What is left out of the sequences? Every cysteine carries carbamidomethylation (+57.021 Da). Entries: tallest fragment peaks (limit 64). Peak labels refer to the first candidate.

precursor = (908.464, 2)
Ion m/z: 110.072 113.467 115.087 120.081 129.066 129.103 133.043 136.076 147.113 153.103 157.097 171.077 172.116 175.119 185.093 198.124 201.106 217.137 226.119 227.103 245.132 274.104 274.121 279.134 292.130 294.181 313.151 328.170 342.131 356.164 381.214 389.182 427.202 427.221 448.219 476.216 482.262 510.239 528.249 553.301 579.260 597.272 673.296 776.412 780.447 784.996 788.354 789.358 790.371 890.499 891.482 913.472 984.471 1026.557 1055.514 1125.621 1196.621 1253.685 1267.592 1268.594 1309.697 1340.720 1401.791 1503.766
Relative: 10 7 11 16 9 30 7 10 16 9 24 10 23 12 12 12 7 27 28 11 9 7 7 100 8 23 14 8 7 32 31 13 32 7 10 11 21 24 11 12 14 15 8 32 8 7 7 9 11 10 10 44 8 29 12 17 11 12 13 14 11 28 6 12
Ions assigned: 279.134 [y2] | 776.412 [y6] | 913.472 [y7] | 1026.557 [y8] | 1125.621 [y9] | 1253.685 [y10] | 1340.720 [y11] | 1503.766 [y12] | 185.093 [b2] | 313.151 [b3] | 476.216 [b4] | 790.371 [b7] | 1196.621 [b10] | 1309.697 [b11] | 673.296 [b6-H2O] | 157.097 [a2] | 448.219 [a4] | 389.182 [int(PQY)] | 110.072 [immonium H] | 136.076 [immonium Y]
Plausible peptides:
1) SPQYSQVIHRLPMPY | firm
Monoisotopic mass: 1814.9138 Da; Intensity explained: 41%; Order taken from the database: S1-P2, P12-M13, P14-Y15

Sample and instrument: Taxonomy: Mus musculus. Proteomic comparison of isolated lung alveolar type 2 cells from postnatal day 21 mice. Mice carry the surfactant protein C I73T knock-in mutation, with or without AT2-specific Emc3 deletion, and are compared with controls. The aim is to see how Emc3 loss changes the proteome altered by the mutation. Experimental condition: strain: C57BL/6J; material: isolated lung alveolar type 2 cells; genotype: Sftpc I73T knock-in (I73T/CreERT). Protein digestion was performed with trypsin. Instrument: Q Exactive HF (fragmentation by HCD).